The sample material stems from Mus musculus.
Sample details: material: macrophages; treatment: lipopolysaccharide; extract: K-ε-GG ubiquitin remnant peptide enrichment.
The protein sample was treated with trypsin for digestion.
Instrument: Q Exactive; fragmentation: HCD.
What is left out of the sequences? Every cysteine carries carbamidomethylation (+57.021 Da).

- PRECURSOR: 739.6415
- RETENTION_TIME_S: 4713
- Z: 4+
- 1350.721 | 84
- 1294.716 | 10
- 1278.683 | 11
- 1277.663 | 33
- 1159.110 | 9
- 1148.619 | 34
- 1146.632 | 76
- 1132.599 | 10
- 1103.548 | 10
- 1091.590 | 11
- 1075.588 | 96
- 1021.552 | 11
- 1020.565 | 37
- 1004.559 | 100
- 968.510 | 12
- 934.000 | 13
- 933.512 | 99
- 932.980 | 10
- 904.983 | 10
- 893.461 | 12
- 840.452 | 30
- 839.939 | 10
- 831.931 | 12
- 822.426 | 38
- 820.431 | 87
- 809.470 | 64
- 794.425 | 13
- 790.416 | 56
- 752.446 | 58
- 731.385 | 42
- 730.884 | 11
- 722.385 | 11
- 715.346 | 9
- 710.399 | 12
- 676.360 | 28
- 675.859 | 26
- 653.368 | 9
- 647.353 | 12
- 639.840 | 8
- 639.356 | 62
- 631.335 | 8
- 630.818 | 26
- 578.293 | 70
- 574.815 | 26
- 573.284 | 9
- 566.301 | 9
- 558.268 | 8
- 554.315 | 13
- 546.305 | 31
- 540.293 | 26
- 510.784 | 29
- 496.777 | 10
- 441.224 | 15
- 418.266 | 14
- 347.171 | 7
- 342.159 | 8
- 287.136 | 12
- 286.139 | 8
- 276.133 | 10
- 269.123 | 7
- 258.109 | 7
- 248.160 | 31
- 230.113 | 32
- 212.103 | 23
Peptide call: VVGFHVLGPNAGEVTQGFAAALK(+114.04)CGLTK
Reliability: high
PTMs: a diglycine remnant of ubiquitin on K23
Molecular formula: C132H211N37O38S
Matched intensity: 86%
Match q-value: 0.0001
Protein match: Thioredoxin reductase 1, cytoplasmic (Txnrd1, Q9JMH6)
Species: Mus musculus
Peak annotations: 212.103 internal PN, 230.113 internal TQ, 248.160 y2, 258.109 internal AGE, 269.123 internal GPN, 276.133 internal GFA, 286.139 internal GEV, 287.136 internal TQG, 347.171 internal GFAA, 418.266 y4, 441.224 internal VGFH, 510.784 b10++, 540.293 b5, 546.305 b11++, 566.301 b12-NH3++, 573.284 internal LK(+114.04)CG, 574.815 b12++, 578.293 y5, 630.818 b13-NH3++, 639.356 b6, 647.353 y11++, 675.859 y12++, 676.360 y12++ M+1, 730.884 b15-NH3++, 731.385 y13-NH3++, 752.446 b7, 790.416 y14++, 794.425 b16-H2O++, 809.470 b8, 820.431 y6, 831.931 b17++, 839.939 y15++, 932.980 y17++, 933.512 y7, 968.510 y18++, 1004.559 y8, 1020.565 b10, 1075.588 y9, 1091.590 b11, 1146.632 y10, 1148.619 b12, 1159.110 y22++, 1277.663 b13, 1350.721 y12